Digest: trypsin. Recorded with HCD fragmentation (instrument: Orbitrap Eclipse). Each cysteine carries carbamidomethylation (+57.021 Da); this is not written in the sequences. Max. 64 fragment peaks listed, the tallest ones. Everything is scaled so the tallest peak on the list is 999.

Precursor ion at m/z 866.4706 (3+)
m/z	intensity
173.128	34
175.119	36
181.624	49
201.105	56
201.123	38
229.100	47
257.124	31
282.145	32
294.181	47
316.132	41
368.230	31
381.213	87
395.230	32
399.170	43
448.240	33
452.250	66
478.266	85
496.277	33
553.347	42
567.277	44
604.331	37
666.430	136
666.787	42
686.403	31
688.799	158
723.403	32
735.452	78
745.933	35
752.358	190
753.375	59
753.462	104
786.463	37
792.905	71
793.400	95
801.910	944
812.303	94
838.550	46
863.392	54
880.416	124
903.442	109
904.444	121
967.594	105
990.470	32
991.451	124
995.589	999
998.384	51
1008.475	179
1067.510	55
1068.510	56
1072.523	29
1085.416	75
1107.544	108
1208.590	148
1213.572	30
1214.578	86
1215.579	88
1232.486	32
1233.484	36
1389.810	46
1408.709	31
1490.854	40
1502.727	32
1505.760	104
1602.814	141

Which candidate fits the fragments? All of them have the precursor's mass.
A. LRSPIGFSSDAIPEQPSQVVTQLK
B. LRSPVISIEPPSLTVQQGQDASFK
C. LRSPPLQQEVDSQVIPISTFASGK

It is B, LRSPVISIEPPSLTVQQGQDASFK. Matched b and y ion counts: 0 for A, 20 for B and 0 for C.

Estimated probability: 0.99
Fragment matches: y2 at 294.181, y3 at 381.213, y4 at 452.250, y5 at 567.277, y7 at 752.358, y8 at 880.416, y9 at 1008.475, y10 at 1107.544, y11 at 1208.590, y13 at 1408.709, y14 at 1505.760, y15 at 1602.814, y15^2 at 801.910, b5 at 553.347, b6 at 666.430, b7 at 753.462, b9 at 995.589, b13 at 1389.810, b14 at 1490.854, b14^2 at 745.933, y8-NH3 at 863.392, y9-H2O at 990.470, y9-NH3 at 991.451, y15-H2O^2 at 792.905, y15-NH3^2 at 793.400, b7-H2O at 735.452, b7-H2O^2 at 368.230, b13-H2O^2 at 686.403, b15-H2O^2 at 786.463, a9 at 967.594, int. IS-CO at 173.128, int. IS at 201.123, int. QQ at 257.124, int. PPS at 282.145, int. PPSL at 395.230, int. PPSLT at 496.277